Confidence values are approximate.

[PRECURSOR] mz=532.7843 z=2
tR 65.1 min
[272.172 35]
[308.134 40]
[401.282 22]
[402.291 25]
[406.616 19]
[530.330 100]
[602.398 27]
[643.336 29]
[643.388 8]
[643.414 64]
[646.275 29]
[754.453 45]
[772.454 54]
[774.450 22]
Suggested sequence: EYELELLR
Certainty: 0.99
Modifications: none
Formula: C48H77N11O16
Error: -0.9 ppm
Share of listed intensity explained: 60%
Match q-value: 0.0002
Precursor neutral mass: 1063.554 Da
Explained peaks: y3 (401.282), y4 (530.330), y5 (643.414), y6 (772.454), y6-18 (754.453), b5-18 (646.275)

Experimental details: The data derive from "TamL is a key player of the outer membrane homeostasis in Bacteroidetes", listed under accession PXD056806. The sample was obtained from Flavobacterium johnsoniae. Conditions of this sample: medium: CYE medium. Digest: trypsin. Analysis was carried out on timsTOF Pro.